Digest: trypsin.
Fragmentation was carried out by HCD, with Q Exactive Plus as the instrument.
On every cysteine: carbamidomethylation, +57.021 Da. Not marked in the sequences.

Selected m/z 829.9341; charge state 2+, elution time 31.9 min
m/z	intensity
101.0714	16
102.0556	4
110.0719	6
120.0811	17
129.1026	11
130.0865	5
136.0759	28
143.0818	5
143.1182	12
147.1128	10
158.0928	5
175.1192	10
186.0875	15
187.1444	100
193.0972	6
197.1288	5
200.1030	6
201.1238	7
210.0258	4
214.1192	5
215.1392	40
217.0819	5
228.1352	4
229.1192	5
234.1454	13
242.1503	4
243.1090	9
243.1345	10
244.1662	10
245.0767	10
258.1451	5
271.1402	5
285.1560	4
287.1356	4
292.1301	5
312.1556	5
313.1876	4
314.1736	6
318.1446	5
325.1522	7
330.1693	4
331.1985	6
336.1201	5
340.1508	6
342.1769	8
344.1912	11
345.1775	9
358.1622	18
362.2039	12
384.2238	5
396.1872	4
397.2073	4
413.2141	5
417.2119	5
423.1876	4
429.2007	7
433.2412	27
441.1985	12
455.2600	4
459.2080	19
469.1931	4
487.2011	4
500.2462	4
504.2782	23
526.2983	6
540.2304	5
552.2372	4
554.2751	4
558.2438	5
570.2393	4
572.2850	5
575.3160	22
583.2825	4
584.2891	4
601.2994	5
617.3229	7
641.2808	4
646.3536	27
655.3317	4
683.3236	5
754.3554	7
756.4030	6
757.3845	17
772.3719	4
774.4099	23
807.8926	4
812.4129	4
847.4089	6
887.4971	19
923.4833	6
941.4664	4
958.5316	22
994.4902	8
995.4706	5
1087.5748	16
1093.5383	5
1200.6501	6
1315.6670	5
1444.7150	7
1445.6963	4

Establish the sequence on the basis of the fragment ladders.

The precursor ion at m/z 829.9341 carries charge 2+, so its neutral mass is 1657.854 Da.

y ions, from the C-terminus, starting at water plus a proton (19.018):
y1 147.1128: +128.0950 = K
y2 234.1454: +87.0326 = S
y3 362.2039: +128.0585 = Q
y4 433.2412: +71.0373 = A
y5 504.2782: +71.0370 = A
y6 575.3160: +71.0378 = A
y7 646.3536: +71.0376 = A
y8 774.4099: +128.0563 = Q
y9 887.4971: +113.0872 = L/I
y10 958.5316: +71.0345 = A
y11 1087.5748: +129.0432 = E
y12 1200.6501: +113.0753 = L/I
y14 1444.7150: +244.0649 = a gap that may be D + E (this step gives no order)
Remainder from the last y ion to MH+: 214.15 = a gap that may be L/I + T (this step gives no order)

b series | from N-terminus | start H+ (1.007):
b2 215.1392: +214.1319 = a gap that may be L/I + T (this step gives no order)
b4 459.2080: +244.0688 = a gap that may be D + E, or M(+15.99) + P (this step gives no order)
b ion 772.3719: +313.1639 = a stretch that the mass alone does not identify

The steps fix [214.1319][244.0688]LEALQAAAAQSK, where a mass stands for residues that they leave open. Any L could be I.

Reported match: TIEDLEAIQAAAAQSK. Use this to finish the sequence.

214.1319 Da is TI, whose residues add up to 214.132.
244.0688 Da is ED, whose residues add up to 244.070.
Peptide mass: 1657.852 Da (calculated).

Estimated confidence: 99%
Fragment assignments: 147.11 y1, 234.15 y2, 362.20 y3, 433.24 y4, 504.28 y5, 575.32 y6, 646.35 y7, 774.41 y8, 887.50 y9, 958.53 y10, 1087.57 y11, 1200.65 y12, 1444.72 y14, 215.14 b2, 459.21 b4, 772.37 b7, 129.10 y1-18, 130.09 y1-17, 344.19 y3-18, 345.18 y3-17, 756.40 y8-18, 757.38 y8-17, 197.13 b2-18, 441.20 b4-18, 683.32 b6-18, 754.36 b7-18, 187.14 a2, 143.08 int. AA, 200.10 int. QA, 201.12 int. DL-28, 214.12 int. AAA, 217.08 int. ED-28, 229.12 int. DL, 242.15 int. IQ, 243.13 int. IE, 245.08 int. ED, 271.14 int. QAA, 285.16 int. AAAA, 287.14 int. AQS, 313.19 int. AIQ, 314.17 int. LEA, 340.15 int. IED-18, 342.18 int. QAAA, 358.16 int. IED, 384.22 int. AIQA, 429.20 int. DLEA, 487.20 int. EDLE, 101.07 immonium Q, 102.06 immonium E